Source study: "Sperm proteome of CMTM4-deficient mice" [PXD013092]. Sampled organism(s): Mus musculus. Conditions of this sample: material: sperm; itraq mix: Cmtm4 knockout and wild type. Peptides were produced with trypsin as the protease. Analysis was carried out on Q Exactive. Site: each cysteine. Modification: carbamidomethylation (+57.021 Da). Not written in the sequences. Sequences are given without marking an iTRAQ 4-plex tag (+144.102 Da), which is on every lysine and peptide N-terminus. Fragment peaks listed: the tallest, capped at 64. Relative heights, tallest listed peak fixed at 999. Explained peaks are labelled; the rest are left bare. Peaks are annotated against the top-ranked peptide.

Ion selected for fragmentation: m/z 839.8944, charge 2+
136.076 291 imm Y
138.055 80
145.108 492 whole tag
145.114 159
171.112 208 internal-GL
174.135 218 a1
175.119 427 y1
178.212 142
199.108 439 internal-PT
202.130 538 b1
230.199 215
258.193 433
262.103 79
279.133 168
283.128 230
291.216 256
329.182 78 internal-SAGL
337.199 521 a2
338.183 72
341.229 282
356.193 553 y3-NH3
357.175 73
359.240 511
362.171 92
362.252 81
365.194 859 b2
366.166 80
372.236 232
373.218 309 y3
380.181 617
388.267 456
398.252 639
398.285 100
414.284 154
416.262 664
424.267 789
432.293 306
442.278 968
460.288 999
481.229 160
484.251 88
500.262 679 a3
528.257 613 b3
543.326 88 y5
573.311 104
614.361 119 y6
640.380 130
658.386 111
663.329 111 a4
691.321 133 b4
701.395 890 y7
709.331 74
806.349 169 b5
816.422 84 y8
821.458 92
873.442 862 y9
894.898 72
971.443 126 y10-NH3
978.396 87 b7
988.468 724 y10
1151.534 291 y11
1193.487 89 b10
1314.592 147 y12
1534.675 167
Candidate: GYYYN[Deamidated]GDSAGLPTR
Confidence in the match: confident
Mods: deamidation on N5
Chemical formula: C72[13C]3H107N18[15N]O25
Theoretical neutral mass: 1677.7757 Da
Precursor error: -0.8 ppm
Bonds covered: 12 of 13
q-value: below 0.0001
Protein match: Ubiquitin-like modifier-activating enzyme ATG7 (Atg7, Q9D906)
Species: Mus musculus